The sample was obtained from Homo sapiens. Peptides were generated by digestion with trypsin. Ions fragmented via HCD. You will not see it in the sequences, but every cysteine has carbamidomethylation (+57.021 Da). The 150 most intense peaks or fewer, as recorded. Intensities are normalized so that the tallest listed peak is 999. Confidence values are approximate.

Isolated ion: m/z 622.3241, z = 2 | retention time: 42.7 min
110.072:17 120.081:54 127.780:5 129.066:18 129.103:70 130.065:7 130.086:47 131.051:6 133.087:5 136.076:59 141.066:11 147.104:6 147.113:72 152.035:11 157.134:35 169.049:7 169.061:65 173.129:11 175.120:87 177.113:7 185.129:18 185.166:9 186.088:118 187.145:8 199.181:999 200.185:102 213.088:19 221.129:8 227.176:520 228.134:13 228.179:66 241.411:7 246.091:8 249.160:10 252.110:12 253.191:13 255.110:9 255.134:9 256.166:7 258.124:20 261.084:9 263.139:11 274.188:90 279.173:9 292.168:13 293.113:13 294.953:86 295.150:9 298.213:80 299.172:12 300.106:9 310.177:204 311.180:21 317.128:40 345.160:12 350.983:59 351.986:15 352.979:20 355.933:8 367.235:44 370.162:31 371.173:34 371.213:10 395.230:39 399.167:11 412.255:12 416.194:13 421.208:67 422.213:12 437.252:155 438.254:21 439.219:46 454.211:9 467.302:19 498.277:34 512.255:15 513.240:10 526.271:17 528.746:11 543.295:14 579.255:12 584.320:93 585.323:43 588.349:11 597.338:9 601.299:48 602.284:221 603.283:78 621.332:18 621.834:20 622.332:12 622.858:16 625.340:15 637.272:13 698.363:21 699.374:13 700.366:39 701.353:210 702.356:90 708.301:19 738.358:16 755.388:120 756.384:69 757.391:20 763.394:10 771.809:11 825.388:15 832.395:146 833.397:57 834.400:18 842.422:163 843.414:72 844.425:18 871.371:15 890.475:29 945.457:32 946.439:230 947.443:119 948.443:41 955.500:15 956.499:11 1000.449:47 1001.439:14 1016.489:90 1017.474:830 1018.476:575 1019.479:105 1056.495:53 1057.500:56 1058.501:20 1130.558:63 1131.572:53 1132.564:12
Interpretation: LLANMVYQ[Deamidated]YK [99%]
PTMs: deamidation on Q8
Calculated mass: 1242.6318 Da
Mass error: +1.4 ppm
Backbone bonds with an ion: 9 of 9
From protein: Proteasome subunit beta type-5 (PSMB5, P28074)
Position in protein: 141-150
Observed mass: 1242.634 Da
Order not shown by the fragments: none
Peak identities: 199.181 is a2 | 1017.474 is y8 | 1018.476 is y8 iso1 | 227.176 is b2 | 946.439 is y7 | 602.284 is y4 | 701.353 is y5 | 310.177 is y2 | 832.395 is y6 | 947.443 is y7 iso1 | 186.088 is int AN | 1019.479 is y8 iso2 | 200.185 is a2 iso1 | 702.356 is y5 iso1 | 298.213 is b3 | 603.283 is y4 iso1 | 147.113 is y1 | 129.103 is y1-H2O | 421.208 is y3-H2O | 228.179 is b2 iso1 | 1130.558 is y9 | 136.076 is immonium Y | 833.397 is y6 iso1 | 1000.449 is y8-NH3 | 130.086 is y1-NH3 | 439.219 is y3 | 948.443 is y7 iso2 | 317.128 is int ANM | 395.230 is b4-NH3 | 157.134 is int LA-CO | 311.180 is y2 iso1 | 185.129 is int LA | 834.400 is y6 iso2 | 526.271 is b5-NH3 | 625.340 is b6-NH3 | 543.295 is b5 | 416.194 is int ANMV | 292.168 is y2-H2O | 293.113 is int YQ[Deamidated] | 422.213 is y3-H2O iso1 | 345.160 is int NMV | 299.172 is int LAN | 412.255 is b4 | 263.139 is int VY | 246.091 is int NM